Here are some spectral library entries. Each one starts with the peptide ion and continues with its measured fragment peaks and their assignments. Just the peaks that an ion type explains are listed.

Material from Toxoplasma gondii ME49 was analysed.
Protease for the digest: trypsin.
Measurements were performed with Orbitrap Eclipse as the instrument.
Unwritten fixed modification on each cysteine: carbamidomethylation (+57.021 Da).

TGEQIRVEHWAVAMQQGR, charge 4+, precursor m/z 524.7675
654.33; 100 b11^2
690.34; 66 y6
159.09; 62 immonium W
488.26; 61 y4
619.30; 54 y5
703.86; 47 b12^2
789.40; 46 y7
360.20; 41 y3
739.38; 40 b13^2
860.44; 38 y8
618.81; 31 b10^2
471.23; 26 y12^3
110.07; 25 immonium H
1050.53; 25 b9
913.47; 23 b8
175.12; 20 y1
232.14; 19 y2
436.56; 16 b11^3
665.67; 15 y17^3
343.17; 15 y3-NH3
159.08; 14 b2
673.31; 12 y6-NH3
645.32; 12 b11-H2O^2
516.77; 10 b9-H2O^2
470.25; 10 y4-H2O
Conf.: very high, 99%

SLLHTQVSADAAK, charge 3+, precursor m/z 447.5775
173.13; 100 a2
562.29; 51 y6
890.47; 27 y9
147.11; 22 y1
129.10; 19 y1-H2O
289.19; 17 y3
201.12; 17 b2
680.38; 17 b6
110.07; 16 immonium H
218.15; 15 y2
561.80; 15 y11-H2O^2
475.25; 14 y5
480.26; 14 int. LHTQ
404.22; 13 y4
514.26; 12 y10^2
662.37; 12 b6-H2O
274.11; 12 int. SAD
505.26; 11 y10-H2O^2
130.09; 10 y1-NH3
661.36; 10 y7
352.20; 7 int. LHT
789.41; 7 y8
534.31; 7 b5-H2O
570.81; 6 y11^2
872.45; 6 y9-H2O
345.14; 6 int. SADA
Conf.: very high, 99%

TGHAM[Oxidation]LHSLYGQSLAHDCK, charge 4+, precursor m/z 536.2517
630.28; 100 y5
958.44; 92 y8
307.15; 84 y2
110.07; 77 immonium H
559.24; 61 y4
470.72; 45 y8-H2O^2
129.10; 44 y1-H2O
422.18; 42 y3
592.79; 37 b11^2
136.08; 32 immonium Y
426.19; 32 b8^2
830.38; 30 y7
1015.47; 29 y9
382.68; 29 b7^2
473.74; 29 b9-H2O^2
280.12; 25 y4^2
147.11; 24 y1
743.36; 20 y6
564.27; 19 b10^2
Conf.: very high, 99%

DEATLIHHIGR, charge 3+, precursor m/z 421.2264
110.07; 100 immonium H
217.08; 100 a2
482.28; 88 y4
619.34; 84 y5
310.18; 71 y5^2
175.12; 60 y1
245.08; 51 b2
345.23; 39 y3
732.43; 34 y6
366.72; 28 y6^2
241.65; 24 y4^2
232.14; 21 y2
473.78; 21 y8^2
102.05; 21 immonium E
530.25; 17 b5
158.09; 16 y1-NH3
500.29; 12 y9-H2O^2
88.04; 11 a1
Conf.: very high, 99%

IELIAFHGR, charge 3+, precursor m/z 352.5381
86.10; 100 immonium L/I
587.31; 42 y5
215.14; 33 a2
516.27; 17 y4
700.39; 17 y6
110.07; 14 immonium H
369.20; 13 y3
243.13; 11 b2
120.08; 10 immonium F
232.14; 10 y2
199.18; 9 int. LI-CO
185.10; 8 y3^2
175.12; 8 y1
102.05; 5 immonium E
258.64; 5 y4^2
294.16; 5 y5^2
356.17; 5 int. AFH
227.18; 5 int. LI
570.28; 4 y5-NH3
285.14; 4 int. FH
195.09; 3 int. HG
84.04; 3 immonium E-H2O
157.13; 2 int. IA-CO
338.21; 2 b3-H2O
158.09; 2 y1-NH3
225.12; 2 b2-H2O
499.24; 2 y4-NH3
112.09; 2 immonium R-NH3
185.13; 2 int. IA
356.22; 2 b3
215.12; 2 y2-NH3
413.19; 1 int. AFHG
257.14; 1 int. FH-CO
813.47; 1 y7
Conf.: very high, 99%